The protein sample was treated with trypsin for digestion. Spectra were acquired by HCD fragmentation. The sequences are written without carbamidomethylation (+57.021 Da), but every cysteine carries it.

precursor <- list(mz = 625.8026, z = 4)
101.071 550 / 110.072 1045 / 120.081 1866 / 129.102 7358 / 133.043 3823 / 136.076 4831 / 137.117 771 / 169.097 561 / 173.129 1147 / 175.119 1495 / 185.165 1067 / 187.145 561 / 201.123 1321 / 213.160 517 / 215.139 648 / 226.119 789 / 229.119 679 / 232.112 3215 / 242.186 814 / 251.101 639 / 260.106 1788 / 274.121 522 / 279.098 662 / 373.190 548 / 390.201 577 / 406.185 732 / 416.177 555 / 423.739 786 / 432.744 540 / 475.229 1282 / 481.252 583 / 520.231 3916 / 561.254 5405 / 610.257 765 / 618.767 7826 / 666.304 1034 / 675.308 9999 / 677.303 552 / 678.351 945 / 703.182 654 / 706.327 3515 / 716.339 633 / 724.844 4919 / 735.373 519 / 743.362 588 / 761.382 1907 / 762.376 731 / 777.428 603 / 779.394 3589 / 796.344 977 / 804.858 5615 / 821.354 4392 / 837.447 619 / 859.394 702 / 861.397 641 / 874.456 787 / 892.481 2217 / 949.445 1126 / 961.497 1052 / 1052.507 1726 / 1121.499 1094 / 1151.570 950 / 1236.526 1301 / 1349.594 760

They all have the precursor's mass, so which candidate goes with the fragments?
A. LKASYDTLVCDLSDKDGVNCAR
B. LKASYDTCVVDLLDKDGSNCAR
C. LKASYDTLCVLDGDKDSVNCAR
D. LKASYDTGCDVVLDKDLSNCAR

Choice C (LKASYDTLCVLDGDKDSVNCAR). The matched b and y ions number 15 for A, 8 for B, 23 for C and 8 for D.

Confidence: firm
Assigned peaks:
| m/z | ion |
|---|---|
| 175.119 | y1 |
| 406.185 | y3 |
| 520.231 | y4 |
| 706.327 | y6 |
| 821.354 | y7 |
| 949.445 | y8 |
| 475.229 | y8++ |
| 1121.499 | y10 |
| 561.254 | y10++ |
| 1236.526 | y11 |
| 618.767 | y11++ |
| 1349.594 | y12 |
| 675.308 | y12++ |
| 724.844 | y13++ |
| 804.858 | y14++ |
| 861.397 | y15++ |
| 242.186 | b2 |
| 678.351 | b6 |
| 779.394 | b7 |
| 390.201 | b7++ |
| 892.481 | b8 |
| 1052.507 | b9 |
| 1151.570 | b10 |
| 610.257 | y11-NH3++ |
| 666.304 | y12-H2O++ |
| 716.339 | y13-NH3++ |
| 796.344 | y14-NH3++ |
| 761.382 | b7-H2O |
| 762.376 | b7-NH3 |
| 874.456 | b8-H2O |
| 185.165 | internal VL-CO |
| 187.145 | internal TL-CO |
| 201.123 | internal LD-CO |
| 213.160 | internal VL |
| 215.139 | internal TL |
| 229.119 | internal LD |
| 232.112 | internal CV-CO |
| 251.101 | internal SY |
| 260.106 | internal CV |
| 274.121 | internal LC |
| 279.098 | internal YD |
| 373.190 | internal LCV |
| 416.177 | internal DGDK |
| 133.043 | C(cam) immonium |
| 136.076 | Y immonium |